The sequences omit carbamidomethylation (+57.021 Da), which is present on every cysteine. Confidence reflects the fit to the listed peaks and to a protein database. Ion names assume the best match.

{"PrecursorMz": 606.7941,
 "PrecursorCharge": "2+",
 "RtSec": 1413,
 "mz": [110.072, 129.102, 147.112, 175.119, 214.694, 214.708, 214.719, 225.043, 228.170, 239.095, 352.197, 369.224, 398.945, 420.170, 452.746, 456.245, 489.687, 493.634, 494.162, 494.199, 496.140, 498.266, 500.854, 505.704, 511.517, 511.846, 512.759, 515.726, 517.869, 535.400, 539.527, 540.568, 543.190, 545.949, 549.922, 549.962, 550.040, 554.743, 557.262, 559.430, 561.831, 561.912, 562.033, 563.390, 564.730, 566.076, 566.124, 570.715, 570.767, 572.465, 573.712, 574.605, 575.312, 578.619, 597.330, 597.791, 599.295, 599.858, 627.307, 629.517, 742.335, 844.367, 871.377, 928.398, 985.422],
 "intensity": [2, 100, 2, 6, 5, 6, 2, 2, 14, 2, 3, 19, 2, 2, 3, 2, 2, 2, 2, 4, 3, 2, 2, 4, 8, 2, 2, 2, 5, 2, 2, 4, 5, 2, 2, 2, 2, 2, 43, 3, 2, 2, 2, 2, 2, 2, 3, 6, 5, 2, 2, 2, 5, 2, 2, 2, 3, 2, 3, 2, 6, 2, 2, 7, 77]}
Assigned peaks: y1 +R 175.12, y3 +PP 369.22, y4 +E 498.27, y5 +E 627.31, y6 +D 742.34, y7 +E 871.38, y8 +G 928.40, y9 +G 985.42, y10^2 +K 557.26, b2 +VK 228.17, b8 844.37, y3-NH3 352.20, prec-H2O^2 597.79
Match: VKGGEDEEPPR
Est. probability: 0.99
Competing matches: none in contention
Mods: none
Chemical formula: C50H81N15O20
Theoretical neutral mass: 1211.5782 Da
Precursor mass error: -3.8 ppm
Intensity explained: 44%
Bond coverage: 9 of 10
Organism: Mus musculus
Residues whose order the peaks leave open: none

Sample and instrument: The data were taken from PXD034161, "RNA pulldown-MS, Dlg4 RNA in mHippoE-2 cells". The sample comes from Mus musculus. Sample conditions: strain: mHippoE-2; material: hippocampal cell line lysate; extract: RNA pulldown, streptavidin-agarose, biotin elution. Protein cleavage by trypsin. Instrument of acquisition: Q Exactive HF.